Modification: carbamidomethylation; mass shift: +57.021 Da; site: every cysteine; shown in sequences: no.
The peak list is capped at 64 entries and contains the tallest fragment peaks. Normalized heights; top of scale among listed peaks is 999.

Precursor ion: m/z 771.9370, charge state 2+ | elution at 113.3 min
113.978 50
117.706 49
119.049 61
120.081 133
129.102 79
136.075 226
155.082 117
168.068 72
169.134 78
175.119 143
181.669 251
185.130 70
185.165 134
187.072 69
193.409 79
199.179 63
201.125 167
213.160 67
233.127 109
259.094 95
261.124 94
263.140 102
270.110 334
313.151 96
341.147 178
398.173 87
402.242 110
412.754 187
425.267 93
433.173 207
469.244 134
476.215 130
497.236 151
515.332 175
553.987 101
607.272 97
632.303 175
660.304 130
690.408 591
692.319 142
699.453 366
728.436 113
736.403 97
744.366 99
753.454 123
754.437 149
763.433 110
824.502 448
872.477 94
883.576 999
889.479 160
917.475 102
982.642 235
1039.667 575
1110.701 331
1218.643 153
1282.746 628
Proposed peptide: YPGDAGVLAALLLNR
Est. probability: 99%
Modified residues: none; Elemental formula: C70H115N19O20; Calculated monoisotopic mass: 1541.8566 Da; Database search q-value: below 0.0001; Protein's organism: Mycobacterium tuberculosis; Order not fixed by the main ion series: G3-D4, L8-A9, A10-L11, L12-N14
Fragment assignments: 175.119 y1, 515.332 y4, 699.453 y6, 883.576 y8, 982.642 y9, 1039.667 y10, 1110.701 y11, 1282.746 y13, 690.408 y14++, 261.124 b2, 433.173 b4, 660.304 b7, 233.127 a2, 632.303 a7, 763.433 parent-NH3++, 155.082 internal PG, 185.130 internal LA, 185.165 internal VL-CO, 187.072 internal DA, 213.160 internal VL, 270.110 internal PGD, 341.147 internal PGDA, 497.236 internal PGDAGV, 136.075 immonium Y

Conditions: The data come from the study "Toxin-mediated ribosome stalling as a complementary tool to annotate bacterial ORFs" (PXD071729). Organism of origin: Mycobacterium tuberculosis H37Rv. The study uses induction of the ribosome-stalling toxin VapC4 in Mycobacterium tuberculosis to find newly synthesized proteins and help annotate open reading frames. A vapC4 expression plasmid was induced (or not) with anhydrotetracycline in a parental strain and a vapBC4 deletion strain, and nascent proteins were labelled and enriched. Enzymatic digestion was performed using trypsin. Spectra from Orbitrap Eclipse.